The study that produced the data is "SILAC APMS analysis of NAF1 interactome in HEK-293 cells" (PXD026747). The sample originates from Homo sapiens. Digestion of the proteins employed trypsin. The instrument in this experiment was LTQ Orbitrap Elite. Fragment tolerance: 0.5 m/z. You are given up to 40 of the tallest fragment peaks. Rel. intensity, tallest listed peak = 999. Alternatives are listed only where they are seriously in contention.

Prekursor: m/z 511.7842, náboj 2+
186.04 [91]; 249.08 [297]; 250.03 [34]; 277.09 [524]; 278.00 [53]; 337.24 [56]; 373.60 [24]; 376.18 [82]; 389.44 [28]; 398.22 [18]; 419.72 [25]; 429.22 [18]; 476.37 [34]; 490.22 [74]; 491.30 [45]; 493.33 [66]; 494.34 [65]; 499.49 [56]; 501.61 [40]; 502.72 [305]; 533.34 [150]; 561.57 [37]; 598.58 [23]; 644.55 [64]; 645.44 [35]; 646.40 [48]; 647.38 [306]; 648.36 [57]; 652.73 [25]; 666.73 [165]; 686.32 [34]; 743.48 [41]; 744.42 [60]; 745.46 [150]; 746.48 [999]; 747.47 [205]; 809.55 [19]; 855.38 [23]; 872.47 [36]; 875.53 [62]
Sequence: FEVNPVWK[Label:2H(4)]
Chance of being right: 0.99
Lower-ranked matches: nothing close
Precursor error: +0.4 ppm
Matched intensity: 72%
Bonds covered: 6 of 7
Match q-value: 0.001
Taxon: Homo sapiens
Order not shown by the fragments: P5-V6
Fragment matches:
186.04 [91] = unknown; 249.08 [297] = a(2); 250.03 [34] = unknown; 277.09 [524] = b(2); 278.00 [53] = unknown; 337.24 [56] = y(2); 373.60 [24] = unknown; 376.18 [82] = b(3); 389.44 [28] = unknown; 398.22 [18] = unknown; 419.72 [25] = unknown; 429.22 [18] = unknown; 476.37 [34] = unknown; 490.22 [74] = b(4); 491.30 [45] = unknown; 493.33 [66] = unknown; 494.34 [65] = unknown; 499.49 [56] = unknown; 501.61 [40] = unknown; 502.72 [305] = precursor-H2O++; 533.34 [150] = y(4); 561.57 [37] = unknown; 598.58 [23] = unknown; 644.55 [64] = unknown; 645.44 [35] = unknown; 646.40 [48] = unknown; 647.38 [306] = y(5); 648.36 [57] = y(5) M+1; 652.73 [25] = unknown; 666.73 [165] = unknown; 686.32 [34] = b(6); 743.48 [41] = unknown; 744.42 [60] = unknown; 745.46 [150] = unknown; 746.48 [999] = y(6); 747.47 [205] = y(6) M+1; 809.55 [19] = unknown; 855.38 [23] = b(7)-NH3; 872.47 [36] = b(7); 875.53 [62] = y(7)